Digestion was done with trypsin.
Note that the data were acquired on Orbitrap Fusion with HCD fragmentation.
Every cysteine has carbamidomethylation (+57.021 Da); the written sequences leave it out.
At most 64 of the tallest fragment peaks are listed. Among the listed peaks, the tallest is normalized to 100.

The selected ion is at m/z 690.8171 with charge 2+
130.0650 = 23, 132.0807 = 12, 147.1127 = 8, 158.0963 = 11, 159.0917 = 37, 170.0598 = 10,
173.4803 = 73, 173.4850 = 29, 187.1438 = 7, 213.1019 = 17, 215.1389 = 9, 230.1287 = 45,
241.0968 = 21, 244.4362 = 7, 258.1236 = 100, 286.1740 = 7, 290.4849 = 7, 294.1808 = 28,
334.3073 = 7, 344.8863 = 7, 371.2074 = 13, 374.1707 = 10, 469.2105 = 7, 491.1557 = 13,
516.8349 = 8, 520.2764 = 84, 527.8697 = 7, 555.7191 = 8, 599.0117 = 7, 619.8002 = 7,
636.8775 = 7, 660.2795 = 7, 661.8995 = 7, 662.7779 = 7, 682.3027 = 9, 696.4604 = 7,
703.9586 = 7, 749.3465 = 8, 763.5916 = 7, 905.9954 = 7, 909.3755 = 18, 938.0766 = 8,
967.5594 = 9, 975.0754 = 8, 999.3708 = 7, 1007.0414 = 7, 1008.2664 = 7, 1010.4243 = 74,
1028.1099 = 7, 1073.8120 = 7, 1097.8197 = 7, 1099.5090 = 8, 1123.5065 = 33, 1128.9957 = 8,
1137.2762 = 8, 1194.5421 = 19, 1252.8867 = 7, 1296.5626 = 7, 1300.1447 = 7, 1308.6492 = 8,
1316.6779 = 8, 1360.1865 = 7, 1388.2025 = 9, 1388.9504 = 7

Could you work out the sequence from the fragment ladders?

The precursor sits at m/z 690.8171 with charge 2+, so the neutral mass is 1379.620 Da.

y ladder, read from the C-terminal end, beginning with water plus a proton (19.018):
y1 147.1127: +128.0949 = K
y2 294.1808: +147.0681 = F
y4 520.2764: +226.0956 = possibly E + P
y6 749.3465: +229.0701 = possibly D + N
y7 909.3755: +160.0290 = C(+57.02)
y8 1010.4243: +101.0488 = T
y9 1123.5065: +113.0822 = L/I
y10 1194.5421: +71.0356 = A
Delta (MH+ - last y): 186.08 = W

b series, N-terminal end first, starting from the mass of a proton (1.007):
b2 258.1236: +257.1163 = possibly A + W, or E + Q
b3 371.2074: +113.0838 = L/I

Result: WALTC<229.0701><226.0956>FK, incomplete where a mass is shown. Each L may be isoleucine.

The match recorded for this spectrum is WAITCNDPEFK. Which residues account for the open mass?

229.0701 Da is ND, whose residues add up to 229.070.
226.0956 Da is PE, whose residues add up to 226.095.
Whole peptide: calculated 1379.618 Da, measured 1379.620.

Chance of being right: 99%
Ion assignments: 147.1127 = y1, 294.1808 = y2, 520.2764 = y4, 749.3465 = y6, 909.3755 = y7, 1010.4243 = y8, 1123.5065 = y9, 1194.5421 = y10, 258.1236 = b2, 371.2074 = b3, 230.1287 = a2, 682.3027 = parent-NH3++, 187.1438 = internal IT-CO, 215.1389 = internal IT, 286.1740 = internal AIT, 374.1707 = internal PEF, 491.1557 = internal TCND, 159.0917 = immonium W